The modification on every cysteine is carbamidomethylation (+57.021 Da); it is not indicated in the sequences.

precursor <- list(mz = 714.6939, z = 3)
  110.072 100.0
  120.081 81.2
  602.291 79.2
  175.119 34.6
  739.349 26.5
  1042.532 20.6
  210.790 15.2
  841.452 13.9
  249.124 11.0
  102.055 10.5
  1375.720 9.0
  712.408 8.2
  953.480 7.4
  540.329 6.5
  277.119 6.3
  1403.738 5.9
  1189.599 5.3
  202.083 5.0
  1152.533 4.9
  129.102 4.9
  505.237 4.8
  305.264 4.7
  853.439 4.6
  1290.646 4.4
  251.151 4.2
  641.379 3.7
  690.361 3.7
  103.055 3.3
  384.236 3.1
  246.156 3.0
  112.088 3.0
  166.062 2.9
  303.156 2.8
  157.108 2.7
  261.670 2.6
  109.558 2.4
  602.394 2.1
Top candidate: RVQGVTAESGGFTIHPNTDR, probability 99%
Calculated mass: 2141.0614 Da
Mass error: -0.7 ppm
Bond coverage: 12 of 19
Annotation:
- 102.055: immonium E
- 110.072: immonium H
- 112.088: immonium R-NH3
- 120.081: b2-NH3++
- 157.108: y1-H2O
- 175.119: y1
- 202.083: internal SGG
- 249.124: internal FT
- 251.151: internal IH
- 384.236: b3
- 505.237: y4
- 540.329: b5
- 602.291: y5
- 641.379: b6
- 712.408: b7
- 739.349: y6
- 841.452: b8
- 953.480: y8
- 1042.532: b11
- 1189.599: b12
- 1290.646: b13
- 1403.738: b14

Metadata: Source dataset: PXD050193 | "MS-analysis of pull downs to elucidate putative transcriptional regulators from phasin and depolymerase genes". The material is from Cupriavidus necator H16. Sample conditions: strain: Re2058/pCB113 (derived from H16); material: promoter pull-down eluate from crude protein extract; medium: mineral salts medium with canola oil and urea; treatment: promoter DNA pull-down. Peptides were generated by digestion with trypsin. Instrument used: Q Exactive HF. Peaks come from MaxQuant's processed lists, in which most multiply charged fragments are given as 1+.